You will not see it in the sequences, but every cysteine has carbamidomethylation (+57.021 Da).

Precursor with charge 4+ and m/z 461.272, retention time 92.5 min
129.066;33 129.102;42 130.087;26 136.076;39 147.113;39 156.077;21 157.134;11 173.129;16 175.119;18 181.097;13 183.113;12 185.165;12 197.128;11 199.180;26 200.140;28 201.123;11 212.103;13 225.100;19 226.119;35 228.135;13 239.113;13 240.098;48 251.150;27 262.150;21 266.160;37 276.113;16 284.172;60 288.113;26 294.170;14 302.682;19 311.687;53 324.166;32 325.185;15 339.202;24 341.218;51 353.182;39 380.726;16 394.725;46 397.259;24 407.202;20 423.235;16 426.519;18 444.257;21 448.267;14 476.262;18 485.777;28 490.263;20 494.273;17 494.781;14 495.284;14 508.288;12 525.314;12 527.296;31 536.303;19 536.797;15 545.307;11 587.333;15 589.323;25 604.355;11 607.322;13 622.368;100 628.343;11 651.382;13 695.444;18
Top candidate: QQLIVSHVTTIPQIHK
Estimated confidence: 90%
Could also be: none
Chemical formula: C83H140N24O23 | Monoisotopic mass: 1841.0523 Da | Matched intensity: 47% | Bond coverage: 5 of 15 | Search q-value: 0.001 | Protein: Late endosomal/lysosomal adaptor and MAPK and MTOR activator 5 (lmtr-3, Q8WQG5) | Protein's organism: Caenorhabditis elegans | Precursor neutral mass: 1841.059 Da
Fragment matches: 129.102 = y1-18, 130.087 = y1-17, 147.113 = y1, 239.113 = b2-18, 240.098 = b2-17, 266.160 = y2-18, 284.172 = y2, 311.687 = y5^2, 324.166 = internal VSH, 339.202 = internal IPQ, 353.182 = b3-17, 394.725 = b7-18^2, 397.259 = y3, 423.235 = internal VSHV, 444.257 = b8-18^2, 476.262 = internal PQIH, 494.781 = b9-18^2, 495.284 = b9-18^2 13C, 508.288 = y4-17, 525.314 = y4, 545.307 = b10-18^2, 622.368 = y5, 651.382 = b6-18

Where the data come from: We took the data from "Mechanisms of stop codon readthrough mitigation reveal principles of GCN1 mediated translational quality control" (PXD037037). Organisms in this study: Caenorhabditis elegans and Homo sapiens. Enzymatic digestion was performed using trypsin. How were the spectra acquired? On Q Exactive HF, using HCD.